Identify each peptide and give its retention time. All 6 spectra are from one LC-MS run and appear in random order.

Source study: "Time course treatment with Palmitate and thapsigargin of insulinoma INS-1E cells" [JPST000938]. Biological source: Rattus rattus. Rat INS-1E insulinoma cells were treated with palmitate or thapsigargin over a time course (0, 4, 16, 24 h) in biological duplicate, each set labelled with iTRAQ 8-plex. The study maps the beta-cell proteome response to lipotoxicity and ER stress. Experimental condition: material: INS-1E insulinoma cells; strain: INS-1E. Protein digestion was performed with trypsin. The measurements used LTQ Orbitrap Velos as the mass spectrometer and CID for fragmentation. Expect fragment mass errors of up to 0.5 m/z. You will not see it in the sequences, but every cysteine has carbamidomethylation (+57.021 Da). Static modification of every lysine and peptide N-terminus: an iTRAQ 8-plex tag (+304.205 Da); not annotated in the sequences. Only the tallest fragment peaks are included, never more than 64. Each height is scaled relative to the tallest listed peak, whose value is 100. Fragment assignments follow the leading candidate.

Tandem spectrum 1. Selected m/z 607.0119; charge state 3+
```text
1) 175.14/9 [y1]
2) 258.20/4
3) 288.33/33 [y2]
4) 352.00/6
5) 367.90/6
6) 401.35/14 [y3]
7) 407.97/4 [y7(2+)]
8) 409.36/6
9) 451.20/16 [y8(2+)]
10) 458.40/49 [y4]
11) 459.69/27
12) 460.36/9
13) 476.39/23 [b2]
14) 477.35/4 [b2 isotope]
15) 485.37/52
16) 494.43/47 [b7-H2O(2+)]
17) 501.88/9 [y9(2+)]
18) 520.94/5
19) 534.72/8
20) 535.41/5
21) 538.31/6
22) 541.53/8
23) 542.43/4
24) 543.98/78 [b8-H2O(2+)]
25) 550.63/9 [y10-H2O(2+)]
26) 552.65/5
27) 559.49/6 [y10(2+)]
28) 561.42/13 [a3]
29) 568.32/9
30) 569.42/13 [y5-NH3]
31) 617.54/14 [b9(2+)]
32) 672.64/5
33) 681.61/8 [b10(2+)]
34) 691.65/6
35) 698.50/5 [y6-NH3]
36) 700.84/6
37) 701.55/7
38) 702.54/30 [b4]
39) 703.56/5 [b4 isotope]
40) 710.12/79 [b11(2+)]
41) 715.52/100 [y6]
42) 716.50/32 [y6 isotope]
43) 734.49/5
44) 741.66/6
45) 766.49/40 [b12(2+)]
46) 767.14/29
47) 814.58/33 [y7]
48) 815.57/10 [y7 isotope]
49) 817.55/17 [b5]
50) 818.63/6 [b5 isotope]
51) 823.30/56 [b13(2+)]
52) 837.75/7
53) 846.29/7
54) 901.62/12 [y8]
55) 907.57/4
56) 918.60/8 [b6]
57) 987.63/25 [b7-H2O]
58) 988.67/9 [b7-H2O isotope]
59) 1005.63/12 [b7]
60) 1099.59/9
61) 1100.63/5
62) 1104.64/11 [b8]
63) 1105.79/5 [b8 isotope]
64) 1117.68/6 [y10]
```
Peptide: GNLLDTSVEQGLIR
P(correct): 99%
Recorded at 69.8 min

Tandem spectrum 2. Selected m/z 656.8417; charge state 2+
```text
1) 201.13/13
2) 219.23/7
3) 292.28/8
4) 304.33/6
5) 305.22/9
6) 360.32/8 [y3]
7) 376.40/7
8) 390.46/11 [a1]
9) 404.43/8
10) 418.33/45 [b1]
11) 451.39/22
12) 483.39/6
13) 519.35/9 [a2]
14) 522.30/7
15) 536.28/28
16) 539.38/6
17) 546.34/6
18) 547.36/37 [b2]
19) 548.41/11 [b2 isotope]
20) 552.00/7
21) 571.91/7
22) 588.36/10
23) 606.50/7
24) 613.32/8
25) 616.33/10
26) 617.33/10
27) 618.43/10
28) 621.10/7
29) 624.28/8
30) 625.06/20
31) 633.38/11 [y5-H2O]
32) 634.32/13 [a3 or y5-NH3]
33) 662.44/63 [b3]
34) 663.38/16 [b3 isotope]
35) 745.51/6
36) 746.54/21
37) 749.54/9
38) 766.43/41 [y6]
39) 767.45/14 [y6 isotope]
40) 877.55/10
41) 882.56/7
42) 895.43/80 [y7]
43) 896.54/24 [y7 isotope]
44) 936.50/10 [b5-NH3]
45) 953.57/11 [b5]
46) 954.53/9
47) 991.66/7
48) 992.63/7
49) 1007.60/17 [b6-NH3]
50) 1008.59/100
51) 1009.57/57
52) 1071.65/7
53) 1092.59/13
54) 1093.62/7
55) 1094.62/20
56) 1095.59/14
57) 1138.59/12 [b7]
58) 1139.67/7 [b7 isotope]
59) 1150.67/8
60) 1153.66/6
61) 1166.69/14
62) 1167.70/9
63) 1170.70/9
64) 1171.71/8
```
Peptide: LEDYQANR
P(correct): 95%
Recorded at 32.8 min

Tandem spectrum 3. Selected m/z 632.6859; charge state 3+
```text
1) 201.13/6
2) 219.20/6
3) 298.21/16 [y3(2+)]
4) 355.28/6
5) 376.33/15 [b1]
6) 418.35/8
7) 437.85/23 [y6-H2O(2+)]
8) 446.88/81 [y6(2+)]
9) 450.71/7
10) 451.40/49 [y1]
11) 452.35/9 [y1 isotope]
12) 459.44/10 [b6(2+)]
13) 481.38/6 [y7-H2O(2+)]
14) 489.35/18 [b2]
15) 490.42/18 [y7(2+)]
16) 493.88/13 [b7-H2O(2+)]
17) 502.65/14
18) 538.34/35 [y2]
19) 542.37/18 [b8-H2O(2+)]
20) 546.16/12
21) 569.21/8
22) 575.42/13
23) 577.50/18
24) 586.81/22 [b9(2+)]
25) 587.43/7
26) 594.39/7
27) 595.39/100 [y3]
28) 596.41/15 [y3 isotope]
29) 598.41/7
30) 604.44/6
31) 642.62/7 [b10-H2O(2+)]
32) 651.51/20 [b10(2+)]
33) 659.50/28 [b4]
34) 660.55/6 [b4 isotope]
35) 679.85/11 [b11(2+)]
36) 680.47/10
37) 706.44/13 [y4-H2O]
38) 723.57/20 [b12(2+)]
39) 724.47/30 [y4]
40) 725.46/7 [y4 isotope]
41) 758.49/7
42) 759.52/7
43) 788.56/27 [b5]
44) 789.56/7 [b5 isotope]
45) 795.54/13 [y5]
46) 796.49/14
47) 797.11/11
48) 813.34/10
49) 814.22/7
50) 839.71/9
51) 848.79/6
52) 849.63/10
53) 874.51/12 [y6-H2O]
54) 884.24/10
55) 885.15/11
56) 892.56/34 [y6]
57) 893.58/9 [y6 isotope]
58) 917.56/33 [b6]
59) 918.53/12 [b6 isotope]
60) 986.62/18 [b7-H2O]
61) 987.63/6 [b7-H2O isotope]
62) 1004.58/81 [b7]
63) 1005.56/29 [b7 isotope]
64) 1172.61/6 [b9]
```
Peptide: ALGLEESPAEGSK
P(correct): 99%
Recorded at 49.5 min

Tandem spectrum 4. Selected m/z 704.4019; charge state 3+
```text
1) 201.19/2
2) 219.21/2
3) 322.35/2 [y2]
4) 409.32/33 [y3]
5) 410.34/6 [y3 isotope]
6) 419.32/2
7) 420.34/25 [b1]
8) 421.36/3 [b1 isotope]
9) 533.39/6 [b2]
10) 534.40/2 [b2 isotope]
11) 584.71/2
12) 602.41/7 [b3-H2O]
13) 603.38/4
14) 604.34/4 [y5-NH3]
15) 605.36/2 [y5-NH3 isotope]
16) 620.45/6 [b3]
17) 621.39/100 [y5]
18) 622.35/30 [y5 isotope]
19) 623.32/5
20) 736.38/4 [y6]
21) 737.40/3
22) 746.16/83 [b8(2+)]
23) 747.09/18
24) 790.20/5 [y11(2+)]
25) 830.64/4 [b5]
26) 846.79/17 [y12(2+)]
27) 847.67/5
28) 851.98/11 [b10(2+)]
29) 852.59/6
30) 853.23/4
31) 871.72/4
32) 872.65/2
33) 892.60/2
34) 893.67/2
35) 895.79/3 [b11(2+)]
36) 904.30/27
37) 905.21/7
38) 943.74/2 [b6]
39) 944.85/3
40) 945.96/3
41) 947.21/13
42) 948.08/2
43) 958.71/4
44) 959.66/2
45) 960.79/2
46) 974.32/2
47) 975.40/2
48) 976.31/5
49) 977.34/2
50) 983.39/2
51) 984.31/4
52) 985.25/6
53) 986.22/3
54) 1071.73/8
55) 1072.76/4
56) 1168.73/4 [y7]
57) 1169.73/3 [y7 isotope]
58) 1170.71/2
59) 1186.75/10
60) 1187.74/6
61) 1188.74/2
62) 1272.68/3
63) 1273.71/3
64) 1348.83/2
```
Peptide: DISPLLKDPDSFR
P(correct): 99%
Recorded at 63.5 min

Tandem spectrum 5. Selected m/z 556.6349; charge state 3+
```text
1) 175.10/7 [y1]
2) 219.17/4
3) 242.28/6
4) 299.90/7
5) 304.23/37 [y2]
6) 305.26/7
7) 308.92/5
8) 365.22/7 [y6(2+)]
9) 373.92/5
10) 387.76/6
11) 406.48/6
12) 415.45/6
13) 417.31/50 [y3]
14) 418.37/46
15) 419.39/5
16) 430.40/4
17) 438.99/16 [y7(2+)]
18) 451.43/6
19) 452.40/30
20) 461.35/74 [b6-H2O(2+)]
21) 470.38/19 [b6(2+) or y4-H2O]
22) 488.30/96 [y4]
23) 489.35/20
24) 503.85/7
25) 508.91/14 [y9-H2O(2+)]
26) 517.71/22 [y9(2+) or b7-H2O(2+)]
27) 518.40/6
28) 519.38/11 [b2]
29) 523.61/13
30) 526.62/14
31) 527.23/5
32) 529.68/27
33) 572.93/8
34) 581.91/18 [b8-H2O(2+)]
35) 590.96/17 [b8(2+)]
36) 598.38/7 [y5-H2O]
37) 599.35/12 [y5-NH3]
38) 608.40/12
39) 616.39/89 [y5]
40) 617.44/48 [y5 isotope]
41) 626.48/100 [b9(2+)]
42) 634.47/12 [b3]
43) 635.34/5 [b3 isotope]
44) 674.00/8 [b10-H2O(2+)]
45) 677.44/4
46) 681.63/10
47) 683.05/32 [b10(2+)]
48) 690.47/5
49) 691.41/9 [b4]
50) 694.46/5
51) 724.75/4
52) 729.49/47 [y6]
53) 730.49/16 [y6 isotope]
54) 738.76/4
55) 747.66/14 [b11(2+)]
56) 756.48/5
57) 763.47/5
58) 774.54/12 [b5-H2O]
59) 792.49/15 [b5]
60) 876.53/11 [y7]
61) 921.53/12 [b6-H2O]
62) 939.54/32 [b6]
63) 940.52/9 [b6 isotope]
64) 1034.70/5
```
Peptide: ITDGTM[Oxidation]LQAIER
P(correct): 99%
Recorded at 56.4 min

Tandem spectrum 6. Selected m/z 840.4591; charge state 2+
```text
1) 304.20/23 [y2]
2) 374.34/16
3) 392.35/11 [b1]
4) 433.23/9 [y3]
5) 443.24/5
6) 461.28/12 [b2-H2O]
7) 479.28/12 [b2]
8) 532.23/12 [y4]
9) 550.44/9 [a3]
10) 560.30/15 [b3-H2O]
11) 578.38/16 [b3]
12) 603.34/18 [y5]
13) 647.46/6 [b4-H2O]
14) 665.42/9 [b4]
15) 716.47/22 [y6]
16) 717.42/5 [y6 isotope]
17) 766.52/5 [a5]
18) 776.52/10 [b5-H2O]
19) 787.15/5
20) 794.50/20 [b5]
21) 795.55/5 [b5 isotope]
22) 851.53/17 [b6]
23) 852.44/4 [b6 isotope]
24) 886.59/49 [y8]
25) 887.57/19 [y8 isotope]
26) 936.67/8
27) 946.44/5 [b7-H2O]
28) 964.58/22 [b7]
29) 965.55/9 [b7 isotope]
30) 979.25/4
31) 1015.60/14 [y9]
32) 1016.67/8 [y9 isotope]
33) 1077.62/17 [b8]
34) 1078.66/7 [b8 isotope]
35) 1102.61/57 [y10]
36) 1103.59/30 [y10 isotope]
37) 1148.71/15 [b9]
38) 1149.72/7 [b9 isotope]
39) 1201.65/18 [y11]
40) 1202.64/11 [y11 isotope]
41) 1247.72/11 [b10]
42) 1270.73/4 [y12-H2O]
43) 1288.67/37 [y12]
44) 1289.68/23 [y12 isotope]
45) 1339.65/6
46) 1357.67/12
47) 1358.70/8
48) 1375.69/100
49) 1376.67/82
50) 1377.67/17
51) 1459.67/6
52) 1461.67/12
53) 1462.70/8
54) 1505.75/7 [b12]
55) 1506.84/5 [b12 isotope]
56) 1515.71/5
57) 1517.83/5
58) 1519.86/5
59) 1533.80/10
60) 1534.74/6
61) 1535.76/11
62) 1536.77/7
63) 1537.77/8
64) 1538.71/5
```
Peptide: SSVSEGILAVEER
P(correct): 99%
Recorded at 61.3 min